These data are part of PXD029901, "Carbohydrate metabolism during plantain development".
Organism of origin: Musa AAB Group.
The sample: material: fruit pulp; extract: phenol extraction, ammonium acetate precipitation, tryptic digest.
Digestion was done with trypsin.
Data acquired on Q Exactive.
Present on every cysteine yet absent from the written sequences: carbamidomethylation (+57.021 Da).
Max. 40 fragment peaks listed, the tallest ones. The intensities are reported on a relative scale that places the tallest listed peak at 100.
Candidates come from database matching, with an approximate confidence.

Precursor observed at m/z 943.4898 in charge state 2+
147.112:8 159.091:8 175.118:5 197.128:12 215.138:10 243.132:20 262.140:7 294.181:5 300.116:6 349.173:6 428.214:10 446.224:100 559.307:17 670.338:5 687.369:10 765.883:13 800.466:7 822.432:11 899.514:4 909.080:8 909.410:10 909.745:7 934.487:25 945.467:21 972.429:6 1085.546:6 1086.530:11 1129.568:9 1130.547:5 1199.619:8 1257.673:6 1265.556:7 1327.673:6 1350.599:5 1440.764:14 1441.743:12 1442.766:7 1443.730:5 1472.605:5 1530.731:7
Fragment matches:
147.112 y1
215.138 a2
243.132 b2
262.140 y2
300.116 internal PSD
349.173 y3
428.214 y4-H2O
446.224 y4
559.307 y5
670.338 y6-NH3
687.369 y6
765.883 y14(2+)
800.466 y7
822.432 y15(2+)
899.514 y8
934.487 precursor-H2O(2+)
1086.530 b10
1129.568 y10
1199.619 b11
1257.673 y11
1327.673 b12
1440.764 b13
1443.730 y13
Possible peptides:
- ELLSGEKDDVIQLPSDK: 99%
Mass error: -1.6 ppm
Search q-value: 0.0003
Precursor neutral mass: 1884.965 Da
Order taken from the database: E1-L2, G5-E6